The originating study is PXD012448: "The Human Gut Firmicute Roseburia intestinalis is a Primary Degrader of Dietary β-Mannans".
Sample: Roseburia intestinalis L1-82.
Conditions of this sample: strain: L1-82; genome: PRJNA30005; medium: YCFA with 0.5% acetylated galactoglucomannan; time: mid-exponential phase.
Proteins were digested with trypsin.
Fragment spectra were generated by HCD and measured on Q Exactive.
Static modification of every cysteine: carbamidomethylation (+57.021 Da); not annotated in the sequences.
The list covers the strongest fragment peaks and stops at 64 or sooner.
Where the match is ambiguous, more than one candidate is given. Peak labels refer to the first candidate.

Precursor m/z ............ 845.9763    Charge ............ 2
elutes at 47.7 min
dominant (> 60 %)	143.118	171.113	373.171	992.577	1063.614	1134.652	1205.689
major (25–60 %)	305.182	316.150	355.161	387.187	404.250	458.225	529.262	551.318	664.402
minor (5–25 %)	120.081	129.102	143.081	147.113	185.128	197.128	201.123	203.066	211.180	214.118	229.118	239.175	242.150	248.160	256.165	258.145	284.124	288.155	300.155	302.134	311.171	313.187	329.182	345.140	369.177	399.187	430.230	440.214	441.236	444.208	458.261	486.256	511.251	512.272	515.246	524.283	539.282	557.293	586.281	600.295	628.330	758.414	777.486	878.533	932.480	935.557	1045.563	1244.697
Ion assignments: y1+ +K = 147.113, y2+ +T = 248.160, y3+ +G = 305.182, y4+ +V = 404.250, y5+ +F = 551.318, y6+ +L = 664.402, y7+ +I = 777.486, y8+ +T = 878.533, y9+ +G = 935.557, y10+ +G = 992.577, y11+ +A = 1063.614, y12+ +A = 1134.652, y13+ +A = 1205.689, b2+ +AV = 171.113, b3+ +S = 258.145, b4+ +D = 373.171, b5+ +I = 486.256, b6+ +A = 557.293, b7+ +A = 628.330, y1-H2O+ = 129.102, y3-NH3+ = 288.155, b4-H2O+ = 355.161, b6-H2O+ = 539.282, a2+ = 143.118, a5+ = 458.261, internal AA = 143.081, internal IA = 185.128, internal DI-CO = 201.123, internal SD = 203.066, internal AAA = 214.118, internal DI = 229.118, internal IAA = 256.165, internal VSD-H2O = 284.124, internal DIA = 300.155, internal VSD = 302.134, internal SDI = 316.150, internal GGTI = 329.182, internal SDIA = 387.187, imm. F = 120.081
Possible peptides:
- AVSDIAAAGGTILFVGTK - 0.99
Mods: none; Molecular formula: C76H127N19O24; Precursor mass error: +4.7 ppm; Matched intensity: 79%; Bond coverage: 16 of 17; Species: Roseburia intestinalis; Stretches of unproven order: A1-V2